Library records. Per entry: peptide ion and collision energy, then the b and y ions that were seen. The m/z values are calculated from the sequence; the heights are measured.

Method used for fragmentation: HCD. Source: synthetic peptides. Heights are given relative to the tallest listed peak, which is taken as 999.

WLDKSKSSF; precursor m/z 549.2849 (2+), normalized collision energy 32
166.086 (999) "y1+"
253.118 (559) "y2+"
340.150 (40) "y3+"
379.713 (10) "b6++"
630.325 (40) "b5+"
758.420 (320) "b6+"
845.452 (360) "b7+"
932.484 (340) "b8+"

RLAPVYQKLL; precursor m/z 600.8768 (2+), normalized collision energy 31
245.186 (110) "y2+"
270.192 (10) "b2+"
341.230 (110) "b3+"
350.711 (50) "b6++"
373.281 (140) "y3+"
414.740 (20) "b7++"
478.787 (40) "b8++"
501.340 (20) "y4+"
535.329 (999) "b9++"
537.351 (440) "b5+"
664.403 (10) "y5+"
700.414 (430) "b6+"
828.473 (739) "b7+"
860.524 (10) "y7+"
956.568 (250) "b8+"

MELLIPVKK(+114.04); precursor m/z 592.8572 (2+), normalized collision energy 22
261.090 (190) "b2+"
261.156 (30) "y1+"
374.174 (240) "b3+"
389.251 (20) "y2+"
462.816 (30) "y7++"
487.258 (390) "b4+"
527.337 (20) "y8++"
585.372 (999) "y4+"
600.343 (330) "b5+"
698.456 (290) "y5+"
811.540 (150) "y6+"
924.624 (140) "y7+"
1053.667 (10) "y8+"

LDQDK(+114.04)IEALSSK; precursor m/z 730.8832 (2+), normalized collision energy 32
147.113 (689) "y1+"
229.118 (280) "b2+"
234.145 (450) "y2+"
321.177 (999) "y3+"
357.177 (140) "b3+"
434.261 (490) "y4+"
472.204 (150) "b4+"
505.298 (559) "y5+"
514.256 (220) "b8++"
616.828 (90) "y10++"
634.341 (969) "y6+"
674.341 (450) "y11++"
714.342 (200) "b5+"
747.425 (859) "y7+"
827.426 (140) "b6+"
989.563 (350) "y8+"
1027.505 (130) "b8+"
1104.589 (519) "y9+"
1140.589 (70) "b9+"
1232.648 (90) "y10+"
1347.675 (70) "y11+"

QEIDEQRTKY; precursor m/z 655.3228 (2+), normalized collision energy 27
182.081 (120) "y1+"
258.108 (709) "b2+"
310.176 (120) "y2+"
371.193 (220) "b3+"
411.224 (70) "y3+"
412.717 (180) "y6++"
470.230 (120) "y7++"
486.219 (90) "b4+"
526.772 (360) "y8++"
564.786 (290) "b9++"
567.325 (160) "y4+"
591.293 (140) "y9++"
695.383 (310) "y5+"
824.426 (410) "y6+"
899.422 (60) "b7+"
939.453 (819) "y7+"
1000.469 (90) "b8+"
1052.537 (999) "y8+"
1181.580 (110) "y9+"

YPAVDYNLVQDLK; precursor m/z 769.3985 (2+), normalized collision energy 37
147.113 (400) "y1+"
260.197 (739) "y2+"
261.123 (999) "b2+"
332.160 (789) "b3+"
375.224 (370) "y3+"
431.229 (120) "b4+"
503.282 (689) "y4+"
546.256 (260) "b5+"
602.351 (539) "y5+"
687.867 (100) "y12++"
709.319 (40) "b6+"
715.435 (230) "y6+"
823.362 (120) "b7+"
829.478 (300) "y7+"
936.446 (80) "b8+"
992.541 (350) "y8+"
1035.515 (20) "b9+"
1107.568 (539) "y9+"
1206.636 (350) "y10+"
1277.674 (310) "y11+"
1374.726 (40) "y12+"

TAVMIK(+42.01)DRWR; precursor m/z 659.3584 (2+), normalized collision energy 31
173.092 (709) "b2+"
175.119 (420) "y1+"
272.160 (769) "b3+"
361.198 (340) "y2+"
403.201 (350) "b4+"
458.262 (80) "y6++"
516.285 (150) "b5+"
517.299 (999) "y3+"
523.782 (210) "y7++"
573.316 (330) "y8++"
608.835 (160) "y9++"
632.326 (30) "y4+"
686.391 (50) "b6+"
801.417 (180) "b7+"
802.432 (130) "y5+"
915.516 (100) "y6+"
957.519 (170) "b8+"
1046.556 (90) "y7+"
1143.598 (150) "b9+"

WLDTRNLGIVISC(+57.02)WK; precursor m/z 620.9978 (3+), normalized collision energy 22
300.171 (189) "b2+"
347.173 (54) "y5++"
396.707 (162) "y6++"
450.240 (54) "b7++"
453.249 (27) "y7++"
478.751 (162) "b8++"
493.223 (54) "y3+"
535.293 (324) "b9++"
580.255 (378) "y4+"
584.827 (270) "b10++"
641.369 (81) "b11++"
693.339 (540) "y5+"
723.898 (108) "y12++"
781.411 (999) "y13++"
792.407 (513) "y6+"
837.953 (297) "y14++"
905.491 (54) "y7+"
956.495 (189) "b8+"
962.513 (108) "y8+"
1069.579 (189) "b9+"
1168.647 (54) "b10+"

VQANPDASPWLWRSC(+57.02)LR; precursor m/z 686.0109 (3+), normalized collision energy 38
175.119 (290) "y1+"
228.134 (599) "b2+"
288.203 (40) "y2+"
299.171 (180) "b3+"
413.214 (10) "b4+"
439.227 (10) "y6++"
448.234 (30) "y3+"
495.769 (20) "y7++"
535.266 (120) "y4+"
588.808 (10) "y8++"
637.335 (240) "y9++"
680.851 (130) "y10++"
716.369 (999) "y11++"
773.883 (160) "y12++"
822.409 (539) "y13++"
877.446 (20) "y6+"
879.431 (110) "y14++"
880.416 (30) "b9+"
884.915 (40) "b15++"
914.949 (290) "y15++"
990.530 (10) "y7+"
1273.662 (30) "y9+"

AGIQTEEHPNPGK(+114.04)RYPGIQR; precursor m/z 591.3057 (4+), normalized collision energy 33
129.066 (30) "b2+"
175.119 (40) "y1+"
242.150 (80) "b3+"
370.208 (10) "b4+"
429.242 (10) "y10+++"
499.608 (70) "y12+++"
545.294 (80) "y13+++"
570.336 (40) "y5+"
588.308 (40) "y14+++"
594.833 (20) "y9++"
631.322 (60) "y15+++"
643.360 (200) "y10++"
665.005 (390) "y16+++"
687.348 (10) "b18+++"
700.381 (70) "y11++"
707.691 (160) "y17+++"
733.399 (20) "y6+"
745.386 (30) "y18+++"
748.908 (999) "y12++"
764.393 (90) "y19+++"
817.437 (160) "y13++"
881.958 (110) "y14++"
946.480 (80) "y15++"
997.004 (60) "y16++"
1061.033 (10) "y17++"

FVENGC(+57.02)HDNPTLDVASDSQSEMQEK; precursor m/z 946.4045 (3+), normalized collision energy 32
147.113 (170) "y1+"
247.144 (410) "b2+"
276.155 (180) "y2+"
404.214 (150) "y3+"
490.230 (110) "b4+"
535.254 (490) "y4+"
636.259 (370) "b11++"
664.297 (260) "y5+"
692.801 (120) "b12++"
750.315 (599) "b13++"
751.329 (699) "y6+"
879.388 (150) "y7+"
959.368 (170) "b8+"
966.420 (569) "y8+"
1073.411 (799) "b9+"
1081.447 (440) "y9+"
1168.479 (999) "y10+"
1170.463 (140) "b10+"
1239.516 (939) "y11+"
1338.584 (270) "y12+"
1453.611 (310) "y13+"
1499.622 (220) "b13+"
1598.690 (110) "b14+"

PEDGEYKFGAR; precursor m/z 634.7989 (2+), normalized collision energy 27
175.119 (130) "y1+"
227.103 (529) "b2+"
303.178 (150) "y3+"
342.130 (460) "b3+"
371.206 (40) "y6++"
399.151 (60) "b4+"
450.246 (390) "y4+"
464.238 (250) "y8++"
521.751 (839) "y9++"
528.194 (230) "b5+"
578.341 (310) "y5+"
586.273 (519) "y10++"
691.257 (90) "b6+"
741.404 (529) "y6+"
819.352 (110) "b7+"
870.447 (90) "y7+"
927.468 (450) "y8+"
966.420 (40) "b8+"
1042.495 (999) "y9+"
1094.479 (50) "b10+"
1171.538 (330) "y10+"